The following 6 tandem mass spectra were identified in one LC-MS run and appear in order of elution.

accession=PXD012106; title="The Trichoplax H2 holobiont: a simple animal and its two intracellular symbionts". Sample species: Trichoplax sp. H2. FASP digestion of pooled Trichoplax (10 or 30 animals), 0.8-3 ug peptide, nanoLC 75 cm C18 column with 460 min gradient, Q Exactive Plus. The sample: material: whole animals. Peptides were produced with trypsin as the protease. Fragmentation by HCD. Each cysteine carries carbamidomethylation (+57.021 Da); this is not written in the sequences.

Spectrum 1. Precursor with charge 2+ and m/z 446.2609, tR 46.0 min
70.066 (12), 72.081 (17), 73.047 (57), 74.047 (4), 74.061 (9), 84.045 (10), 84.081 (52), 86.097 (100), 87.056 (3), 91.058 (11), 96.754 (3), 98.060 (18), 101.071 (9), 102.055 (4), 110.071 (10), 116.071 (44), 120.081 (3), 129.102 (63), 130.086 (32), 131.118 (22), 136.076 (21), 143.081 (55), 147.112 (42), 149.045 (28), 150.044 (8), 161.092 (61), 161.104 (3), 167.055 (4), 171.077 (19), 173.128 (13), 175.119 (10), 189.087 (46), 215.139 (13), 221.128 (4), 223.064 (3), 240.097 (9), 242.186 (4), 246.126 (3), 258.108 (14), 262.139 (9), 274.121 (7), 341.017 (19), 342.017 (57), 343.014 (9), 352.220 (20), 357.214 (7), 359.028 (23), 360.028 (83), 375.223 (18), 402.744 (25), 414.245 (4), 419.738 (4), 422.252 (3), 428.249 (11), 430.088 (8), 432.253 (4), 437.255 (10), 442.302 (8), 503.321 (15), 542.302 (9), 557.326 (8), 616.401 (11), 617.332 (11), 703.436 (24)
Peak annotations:
147.112: y1 +K
262.139: y2 +D
375.223: y3 +L
503.321: y4 +K
616.401: y5 +I
703.436: y6 +S
352.220: y6²⁺
402.744: y7²⁺ +T
189.087: b2 +ST
129.102: y1-H2O
130.086: y1-NH3
357.214: y3-H2O
171.077: b2-H2O
258.108: b3-H2O
161.092: a2
437.255: precursor-H2O²⁺
442.302: SIKL internal
74.061: immonium T
84.081: immonium K-NH3
86.097: immonium L/I
Leading candidate: STSIKLDK
Chance of being right: 99%
PTMs: none; Elemental formula: C38H70N10O14; Bonds covered: 7 of 7; Protein: Lipase domain-containing protein (TRIADDRAFT_57870, B3S1S7); Protein positions: 177-184; Order taken from the database: none

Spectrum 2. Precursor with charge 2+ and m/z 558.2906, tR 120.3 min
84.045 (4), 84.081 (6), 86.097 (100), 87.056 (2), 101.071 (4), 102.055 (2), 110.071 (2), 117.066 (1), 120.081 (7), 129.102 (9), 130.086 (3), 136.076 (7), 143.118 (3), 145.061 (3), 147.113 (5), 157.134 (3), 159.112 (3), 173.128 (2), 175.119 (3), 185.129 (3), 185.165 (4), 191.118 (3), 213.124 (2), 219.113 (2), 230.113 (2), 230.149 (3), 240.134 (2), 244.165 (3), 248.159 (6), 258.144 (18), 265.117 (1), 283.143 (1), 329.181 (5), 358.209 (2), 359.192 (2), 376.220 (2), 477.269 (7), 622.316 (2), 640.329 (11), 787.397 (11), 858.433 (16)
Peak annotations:
147.113: y1 +K
248.159: y2 +T
376.220: y3 +Q
477.269: y4 +T
640.329: y5 +Y
787.397: y6 +F
858.433: y7 +A
145.061: b2 +SG
258.144: b3 +I
329.181: b4 +A
129.102: y1-H2O
130.086: y1-NH3
358.209: y3-H2O
359.192: y3-NH3
622.316: y5-H2O
240.134: b3-H2O
117.066: a2
230.149: a3
157.134: IA-CO internal
185.129: IA internal
191.118: AF-CO internal
219.113: AF internal
230.113: TQ internal
265.117: YT internal
84.045: immonium Q-NH3
84.081: immonium K-NH3
86.097: immonium L/I
101.071: immonium Q
120.081: immonium F
136.076: immonium Y
Leading candidate: SGIAFYTQTK
Chance of being right: 99%
PTMs: none; Elemental formula: C51H78N12O16; Bonds covered: 8 of 9; Protein: methylmalonate-semialdehyde dehydrogenase (CoA acylating) (TRIADDRAFT_36962, B3RL88); Protein positions: 474-483; Order taken from the database: S1-G2

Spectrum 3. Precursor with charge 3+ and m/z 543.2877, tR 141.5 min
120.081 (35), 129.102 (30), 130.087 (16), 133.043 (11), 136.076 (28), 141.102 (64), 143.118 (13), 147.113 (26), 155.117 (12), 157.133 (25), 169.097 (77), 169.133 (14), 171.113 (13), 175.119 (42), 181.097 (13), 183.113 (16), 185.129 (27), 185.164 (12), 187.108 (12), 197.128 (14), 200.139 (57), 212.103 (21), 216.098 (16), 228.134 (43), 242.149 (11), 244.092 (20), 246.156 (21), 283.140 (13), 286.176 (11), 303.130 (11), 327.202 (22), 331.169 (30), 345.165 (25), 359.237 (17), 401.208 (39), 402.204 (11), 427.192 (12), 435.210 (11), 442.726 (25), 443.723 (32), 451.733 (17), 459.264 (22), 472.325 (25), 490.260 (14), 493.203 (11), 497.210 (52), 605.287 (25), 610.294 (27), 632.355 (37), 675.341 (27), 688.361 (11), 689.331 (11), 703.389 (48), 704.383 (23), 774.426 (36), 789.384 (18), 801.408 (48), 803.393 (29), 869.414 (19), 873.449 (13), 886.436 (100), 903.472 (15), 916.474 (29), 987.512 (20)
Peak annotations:
175.119: y1 +R
246.156: y2 +A
459.264: y4 +VN
675.341: y6 +SE
789.384: y7 +N
886.436: y8 +P
443.723: y8²⁺
228.134: b2 +NL
327.202: b3 +V
869.414: y8-NH3
435.210: y8-NH3²⁺
200.139: a2
303.130: SSQ internal
Leading candidate: NLVSSQLPNSEVNAR
Chance of being right: 90%
PTMs: none; Elemental formula: C67H114N22O25; Bonds covered: 8 of 14; Protein: Vinculin (TRIADDRAFT_58513, B3S2X0); Protein positions: 645-659; Order taken from the database: N1-L2, S4-L7, S10-E11, V12-N13
Probably mixed in: HGSTNINEAACLLAR [z=3] - y3 359.237, y4 472.325, b5 497.210, b6 610.294, y5 632.355, y6 703.389, y7 774.426, y8 903.472

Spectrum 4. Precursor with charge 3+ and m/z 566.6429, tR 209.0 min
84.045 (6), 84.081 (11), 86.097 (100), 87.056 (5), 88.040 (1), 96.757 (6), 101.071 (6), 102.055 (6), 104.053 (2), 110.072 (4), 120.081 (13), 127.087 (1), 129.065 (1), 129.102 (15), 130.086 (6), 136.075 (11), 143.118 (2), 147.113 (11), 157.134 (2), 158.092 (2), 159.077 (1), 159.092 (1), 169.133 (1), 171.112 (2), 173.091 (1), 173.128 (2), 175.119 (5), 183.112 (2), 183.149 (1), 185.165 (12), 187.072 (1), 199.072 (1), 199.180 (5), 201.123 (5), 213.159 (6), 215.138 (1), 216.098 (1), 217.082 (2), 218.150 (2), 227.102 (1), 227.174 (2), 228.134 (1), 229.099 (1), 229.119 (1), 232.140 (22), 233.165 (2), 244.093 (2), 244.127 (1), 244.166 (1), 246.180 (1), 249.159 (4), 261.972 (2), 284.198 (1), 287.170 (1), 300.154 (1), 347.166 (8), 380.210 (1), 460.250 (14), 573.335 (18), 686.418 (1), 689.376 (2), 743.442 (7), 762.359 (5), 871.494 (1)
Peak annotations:
175.119: y1 +R
232.140: y2 +G
347.166: y3 +D
460.250: y4 +L
573.335: y5 +I
287.170: y5²⁺
686.418: y6 +L
743.442: y7 +G
871.494: y9 +GA
213.159: b2 +LV
158.092: y1-NH3
185.165: a2
129.065: GA internal
143.118: GL-CO internal
159.077: EG-CO internal
171.112: GL internal
187.072: EG internal
199.180: LI-CO internal
201.123: LD-CO internal
216.098: QS internal
227.174: LI internal
228.134: VQ internal
229.119: LD internal
244.093: NE internal
244.127: SGV internal
284.198: GLI internal
84.045: immonium E-H2O
86.097: immonium L/I
87.056: immonium N
88.040: immonium D
101.071: immonium Q
102.055: immonium E
Leading candidate: LVQSGVNEGAGLILDGR
Chance of being right: 99%
PTMs: none; Elemental formula: C72H124N22O25; Bonds covered: 9 of 16; Protein: methylmalonate-semialdehyde dehydrogenase (CoA acylating) (TRIADDRAFT_36962, B3RL88); Protein positions: 343-359; Order taken from the database: L1-V2, Q3-E8, G9-A10

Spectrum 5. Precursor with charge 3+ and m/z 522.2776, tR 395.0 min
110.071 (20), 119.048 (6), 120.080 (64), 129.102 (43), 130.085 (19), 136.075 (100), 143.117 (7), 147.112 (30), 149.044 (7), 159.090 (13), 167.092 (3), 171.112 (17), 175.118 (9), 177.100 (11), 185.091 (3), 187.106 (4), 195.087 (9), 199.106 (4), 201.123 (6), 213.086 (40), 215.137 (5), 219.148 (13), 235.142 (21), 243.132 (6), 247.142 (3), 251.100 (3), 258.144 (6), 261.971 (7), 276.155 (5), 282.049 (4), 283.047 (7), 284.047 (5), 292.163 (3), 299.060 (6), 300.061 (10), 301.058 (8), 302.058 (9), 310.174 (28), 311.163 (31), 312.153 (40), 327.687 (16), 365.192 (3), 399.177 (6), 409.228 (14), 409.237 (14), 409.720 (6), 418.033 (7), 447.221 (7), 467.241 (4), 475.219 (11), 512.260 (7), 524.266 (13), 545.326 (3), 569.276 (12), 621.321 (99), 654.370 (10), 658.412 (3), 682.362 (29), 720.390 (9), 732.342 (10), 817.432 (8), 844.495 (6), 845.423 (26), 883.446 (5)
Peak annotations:
147.112: y1 +K
310.174: y2 +Y
409.237: y3 +V
524.266: y4 +D
621.321: y5 +P
311.163: y5²⁺
720.390: y6 +V
883.446: y7 +Y
399.177: b4
512.260: b5 +I
569.276: b6 +G
682.362: b7 +I
845.423: b8 +Y
129.102: y1-H2O
130.085: y1-NH3
292.163: y2-H2O
177.100: a2
654.370: a7
817.432: a8
143.117: IG-CO internal
167.092: GH-CO internal
171.112: IG internal
185.091: PD-CO internal
195.087: GH internal
213.086: PD internal
312.153: VPD internal
365.192: GHIG internal
110.071: immonium H
120.080: immonium F
136.075: immonium Y
Leading candidate: GFGHIGIYVPDVYK
Chance of being right: 99%
PTMs: none; Elemental formula: C76H109N17O19; Bonds covered: 10 of 13; Protein: lactoylglutathione lyase (TRIADDRAFT_63308, B3S0P6); Protein positions: 116-129; Order taken from the database: G1-H4

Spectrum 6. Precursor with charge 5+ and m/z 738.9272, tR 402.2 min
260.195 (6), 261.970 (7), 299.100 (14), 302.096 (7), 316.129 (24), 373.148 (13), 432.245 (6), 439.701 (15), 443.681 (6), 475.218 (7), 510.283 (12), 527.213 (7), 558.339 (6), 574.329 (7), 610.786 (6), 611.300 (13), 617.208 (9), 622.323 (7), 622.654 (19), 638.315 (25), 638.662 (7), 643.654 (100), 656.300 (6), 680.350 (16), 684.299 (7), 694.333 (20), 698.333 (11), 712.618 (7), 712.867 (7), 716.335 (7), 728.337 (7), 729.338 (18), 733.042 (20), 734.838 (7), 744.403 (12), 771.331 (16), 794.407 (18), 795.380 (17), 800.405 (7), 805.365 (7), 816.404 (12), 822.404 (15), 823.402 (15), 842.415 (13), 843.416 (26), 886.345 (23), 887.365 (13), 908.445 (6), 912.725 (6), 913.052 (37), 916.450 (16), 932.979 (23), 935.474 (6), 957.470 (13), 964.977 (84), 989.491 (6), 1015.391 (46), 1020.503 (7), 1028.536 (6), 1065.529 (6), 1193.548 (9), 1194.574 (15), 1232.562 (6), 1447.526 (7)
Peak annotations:
558.339: y4
744.403: y6 +GE
510.283: y8²⁺ +FK
680.350: y11²⁺ +NPE
794.407: y13²⁺ +ID
916.450: y15²⁺ +PM[Oxidation]
611.300: y15³⁺
964.977: y16²⁺ +P
643.654: y16³⁺
656.300: b5
771.331: b6 +D
886.345: b7 +D
443.681: b7²⁺
1015.391: b8 +E
1447.526: b12
932.979: y16-CH4SO²⁺
1020.503: y17-H2O²⁺
302.096: DGE internal
316.129: EW internal
373.148: GEW internal
684.299: PPM[Oxidation]IDN internal
Leading candidate: KPEDWDDEMDGEWEPPM[Oxidation]IDNPEFKGEWKPK
Chance of being right: 90%
PTMs: oxidation on M17; Elemental formula: C165H232N38O55S2; Bonds covered: 12 of 29; Protein: Calreticulin (TRIADDRAFT_63359, B3S3X6); Protein positions: 249-278; Order taken from the database: K1-W5, M9-E12, W13-E14, P16-M17, I18-D19, N20-E22, F23-K24, G25-E26, W27-K30